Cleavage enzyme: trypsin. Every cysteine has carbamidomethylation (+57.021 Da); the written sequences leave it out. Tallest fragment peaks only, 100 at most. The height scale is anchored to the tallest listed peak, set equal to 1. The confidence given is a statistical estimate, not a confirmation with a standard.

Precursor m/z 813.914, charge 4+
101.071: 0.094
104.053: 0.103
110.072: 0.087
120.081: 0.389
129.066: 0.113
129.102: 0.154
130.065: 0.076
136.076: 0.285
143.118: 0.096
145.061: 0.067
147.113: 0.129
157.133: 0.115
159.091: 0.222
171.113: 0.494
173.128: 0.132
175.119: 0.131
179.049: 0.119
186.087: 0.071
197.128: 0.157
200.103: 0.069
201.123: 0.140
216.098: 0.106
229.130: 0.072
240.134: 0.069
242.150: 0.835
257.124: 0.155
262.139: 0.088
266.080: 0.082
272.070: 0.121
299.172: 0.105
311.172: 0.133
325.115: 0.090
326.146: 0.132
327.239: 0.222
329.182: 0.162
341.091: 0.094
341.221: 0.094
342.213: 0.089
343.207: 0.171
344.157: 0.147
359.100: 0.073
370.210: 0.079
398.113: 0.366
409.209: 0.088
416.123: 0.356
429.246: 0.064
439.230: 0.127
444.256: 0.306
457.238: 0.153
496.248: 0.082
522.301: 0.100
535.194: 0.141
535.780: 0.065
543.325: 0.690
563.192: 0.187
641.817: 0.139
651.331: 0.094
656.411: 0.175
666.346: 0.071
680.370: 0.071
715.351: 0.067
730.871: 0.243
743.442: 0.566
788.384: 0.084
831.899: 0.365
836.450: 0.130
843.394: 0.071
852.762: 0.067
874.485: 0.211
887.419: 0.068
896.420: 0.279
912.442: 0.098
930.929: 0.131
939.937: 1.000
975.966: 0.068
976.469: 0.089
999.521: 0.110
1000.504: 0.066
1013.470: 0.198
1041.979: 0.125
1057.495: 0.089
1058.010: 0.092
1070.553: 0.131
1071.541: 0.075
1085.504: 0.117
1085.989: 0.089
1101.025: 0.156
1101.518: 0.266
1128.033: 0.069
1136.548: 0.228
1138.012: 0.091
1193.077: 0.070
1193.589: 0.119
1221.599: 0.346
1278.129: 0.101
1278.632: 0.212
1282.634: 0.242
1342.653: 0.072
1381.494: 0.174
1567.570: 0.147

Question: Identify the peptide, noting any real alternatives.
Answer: LGALSGAGALGLASYGAHGAQFPDAYGKELFDK [0.98]

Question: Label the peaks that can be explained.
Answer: {"101.071": "imm(Q)", "110.072": "imm(H)", "120.081": "imm(F)", "129.102": "y1-H2O", "136.076": "imm(Y)", "143.118": "a2", "147.113": "y1", "171.113": "b2", "186.087": "int GAG", "200.103": "int AGA", "216.098": "int SGA", "242.150": "b3", "257.124": "int GAQ", "262.139": "y2", "299.172": "int GALG", "329.182": "int GALS", "409.209": "y3", "522.301": "y4", "535.780": "y9 2+", "641.817": "y11 2+", "651.331": "y5", "680.370": "b9-H2O", "715.351": "y12 2+", "836.450": "y7", "975.966": "y18 2+", "976.469": "y18 2+ isotope", "999.521": "y8", "1057.495": "y19 2+", "1070.553": "y9", "1101.025": "y20 2+", "1101.518": "y20 2+ isotope", "1128.033": "y21-NH3 2+", "1136.548": "y21 2+", "1193.077": "y22 2+", "1221.599": "y23 2+", "1278.129": "y24 2+", "1278.632": "y24 2+ isotope", "1282.634": "y11"}

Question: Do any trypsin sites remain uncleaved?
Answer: The missed-cleavage count is 1, with no cut after K28.

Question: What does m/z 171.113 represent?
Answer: The identity of the m/z 171.113 peak is b2: the first 2 residues (LG), charge 1+.

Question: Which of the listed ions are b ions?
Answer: b2 and b3.